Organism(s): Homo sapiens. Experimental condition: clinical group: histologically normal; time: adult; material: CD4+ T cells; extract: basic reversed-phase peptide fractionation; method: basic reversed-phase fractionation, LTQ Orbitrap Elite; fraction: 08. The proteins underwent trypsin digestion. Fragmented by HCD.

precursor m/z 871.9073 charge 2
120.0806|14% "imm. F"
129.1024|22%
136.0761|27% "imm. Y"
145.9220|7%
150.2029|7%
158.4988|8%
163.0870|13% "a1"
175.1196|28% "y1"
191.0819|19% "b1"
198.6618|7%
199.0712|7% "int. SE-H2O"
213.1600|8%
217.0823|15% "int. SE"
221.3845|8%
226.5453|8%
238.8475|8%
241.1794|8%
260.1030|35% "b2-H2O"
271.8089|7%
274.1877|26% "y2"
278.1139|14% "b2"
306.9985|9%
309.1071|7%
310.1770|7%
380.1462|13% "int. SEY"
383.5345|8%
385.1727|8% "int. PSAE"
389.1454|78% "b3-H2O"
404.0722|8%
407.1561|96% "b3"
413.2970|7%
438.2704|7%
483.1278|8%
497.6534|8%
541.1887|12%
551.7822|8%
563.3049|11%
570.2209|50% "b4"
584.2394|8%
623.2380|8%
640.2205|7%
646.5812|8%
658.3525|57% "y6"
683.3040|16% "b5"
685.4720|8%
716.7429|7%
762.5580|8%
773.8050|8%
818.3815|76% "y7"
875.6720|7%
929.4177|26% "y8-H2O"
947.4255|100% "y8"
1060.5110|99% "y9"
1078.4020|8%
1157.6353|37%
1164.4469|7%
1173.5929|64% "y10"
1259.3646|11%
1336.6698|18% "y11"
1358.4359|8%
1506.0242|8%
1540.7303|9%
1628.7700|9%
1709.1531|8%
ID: [+43.0058]-FSEYLLEC[+57.0215]PSAEVR, 0.99
PTMs: carbamylation on the N-terminus and carbamidomethylation on C8
Precursor error: +1.1 ppm
Share of listed intensity explained: 71%
Neutral mass: 1741.800 Da
Stretches of unproven order: P9-E12